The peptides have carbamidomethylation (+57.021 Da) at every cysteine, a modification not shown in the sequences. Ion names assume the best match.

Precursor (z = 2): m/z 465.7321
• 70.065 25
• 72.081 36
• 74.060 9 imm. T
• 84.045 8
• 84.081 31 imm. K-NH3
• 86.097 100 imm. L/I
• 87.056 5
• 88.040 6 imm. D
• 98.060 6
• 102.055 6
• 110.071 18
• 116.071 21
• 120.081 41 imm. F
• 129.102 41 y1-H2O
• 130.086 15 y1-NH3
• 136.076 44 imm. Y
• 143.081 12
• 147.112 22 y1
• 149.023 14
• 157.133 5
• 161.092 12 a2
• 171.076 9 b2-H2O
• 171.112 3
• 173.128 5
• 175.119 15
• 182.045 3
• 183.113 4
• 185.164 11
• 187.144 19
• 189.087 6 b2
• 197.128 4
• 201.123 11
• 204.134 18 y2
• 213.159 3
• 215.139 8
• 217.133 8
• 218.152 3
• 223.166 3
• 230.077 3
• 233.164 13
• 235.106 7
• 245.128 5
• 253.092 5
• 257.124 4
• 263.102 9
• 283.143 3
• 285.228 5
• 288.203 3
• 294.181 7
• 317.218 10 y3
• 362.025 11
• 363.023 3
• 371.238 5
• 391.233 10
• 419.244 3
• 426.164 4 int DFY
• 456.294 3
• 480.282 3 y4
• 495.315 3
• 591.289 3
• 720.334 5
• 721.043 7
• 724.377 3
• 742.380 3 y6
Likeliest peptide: STDFYLGK
Match probability: 99%
Other candidates: nothing close
Cleavages seen: 5 of 7
From protein: Large ribosomal subunit protein eL33 (G4LY60)
Protein positions: 55-62
Protein's organism: Schistosoma mansoni

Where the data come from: Taxon: Schistosoma mansoni. The sample: material: male head; time: adult, 45 days after mouse infection; sex: male. Protease: trypsin.